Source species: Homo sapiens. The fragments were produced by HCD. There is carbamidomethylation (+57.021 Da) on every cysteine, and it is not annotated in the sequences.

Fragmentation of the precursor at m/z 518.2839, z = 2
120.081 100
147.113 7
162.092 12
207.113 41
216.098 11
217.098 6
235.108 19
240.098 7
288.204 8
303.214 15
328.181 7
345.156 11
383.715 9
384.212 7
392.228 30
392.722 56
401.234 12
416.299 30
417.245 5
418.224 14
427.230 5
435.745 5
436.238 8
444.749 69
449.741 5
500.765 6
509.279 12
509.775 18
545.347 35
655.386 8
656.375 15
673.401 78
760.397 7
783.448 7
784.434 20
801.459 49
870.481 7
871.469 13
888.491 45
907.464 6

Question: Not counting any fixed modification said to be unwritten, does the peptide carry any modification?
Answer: No, nothing to report.

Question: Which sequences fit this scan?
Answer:
1. FSQQELRK (0.99)

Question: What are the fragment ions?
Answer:
imm F: 120.08
y1: 147.11
a2: 207.11
internal SQ: 216.10
b2-H2O: 217.10
b2: 235.11
y2: 303.21
b3-H2O: 345.16
y6-H2O^2: 392.23
y6-NH3^2: 392.72
y6^2: 401.23
y3: 416.30
y7-H2O^2: 435.75
y7-NH3^2: 436.24
y7^2: 444.75
precursor-H2O^2: 509.28
precursor-NH3^2: 509.78
y4: 545.35
y5-H2O: 655.39
y5-NH3: 656.38
y5: 673.40
y6-H2O: 783.45
y6-NH3: 784.43
y6: 801.46
y7-H2O: 870.48
y7-NH3: 871.47
y7: 888.49

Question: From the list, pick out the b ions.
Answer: b2.

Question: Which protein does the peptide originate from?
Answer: Methionine-R-sulfoxide reductase B3 (MSRB3, Q8IXL7), residues 45 to 52.

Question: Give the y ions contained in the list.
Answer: y1, y2, y3, y4, y5, y6 and y7.